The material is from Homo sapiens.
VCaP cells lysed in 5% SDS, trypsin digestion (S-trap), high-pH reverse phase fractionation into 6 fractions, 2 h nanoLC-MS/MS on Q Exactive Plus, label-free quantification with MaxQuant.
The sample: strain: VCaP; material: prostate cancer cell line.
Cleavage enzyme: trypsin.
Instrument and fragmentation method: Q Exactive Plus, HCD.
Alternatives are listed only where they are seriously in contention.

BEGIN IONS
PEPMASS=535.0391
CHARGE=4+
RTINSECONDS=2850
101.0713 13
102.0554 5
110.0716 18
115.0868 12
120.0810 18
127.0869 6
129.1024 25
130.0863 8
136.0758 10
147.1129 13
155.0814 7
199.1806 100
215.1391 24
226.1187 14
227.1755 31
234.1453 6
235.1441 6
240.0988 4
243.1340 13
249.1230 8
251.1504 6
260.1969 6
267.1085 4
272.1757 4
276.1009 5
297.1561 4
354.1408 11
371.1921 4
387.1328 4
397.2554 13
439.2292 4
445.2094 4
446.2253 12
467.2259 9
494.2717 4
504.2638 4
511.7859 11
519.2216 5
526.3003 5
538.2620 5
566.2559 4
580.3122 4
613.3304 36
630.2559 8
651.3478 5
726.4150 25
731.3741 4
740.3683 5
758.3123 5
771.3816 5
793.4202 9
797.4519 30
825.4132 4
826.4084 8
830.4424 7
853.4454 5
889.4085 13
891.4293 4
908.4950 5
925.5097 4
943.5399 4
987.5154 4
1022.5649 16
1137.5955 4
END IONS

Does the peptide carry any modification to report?
Affirmative: oxidation on M6.

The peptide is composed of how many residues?
18 residues in total.

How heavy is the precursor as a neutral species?
2136.127 Da, obtained as 4 × (m/z − 1.00728).

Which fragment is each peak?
{"147.1129": "y1", "260.1969": "y2", "397.2554": "y3", "526.3003": "y4", "613.3304": "y5", "726.4150": "y6", "797.4519": "y7", "925.5097": "y8", "1022.5649": "y9", "511.7859": "y9++", "1137.5955": "y10", "227.1755": "b2", "129.1024": "y1-H2O", "130.0863": "y1-NH3", "826.4084": "y14-NH3++", "199.1806": "a2", "215.1391": "int(LE-CO)", "226.1187": "int(PQ)", "243.1340": "int(LE)", "251.1504": "int(HL)", "267.1085": "int(EH)", "276.1009": "int(QM[Oxidation])", "297.1561": "int(PQA)", "354.1408": "int(SEH)", "371.1921": "int(LEQ)", "467.2259": "int(LSEH)", "519.2216": "int(M[Oxidation]QKD)", "101.0713": "Q immonium", "102.0554": "E immonium", "110.0716": "H immonium"}

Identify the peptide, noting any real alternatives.
LILEQM[Oxidation]QKDPQALSEHLK
Reliability: 99%

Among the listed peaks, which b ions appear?
b2.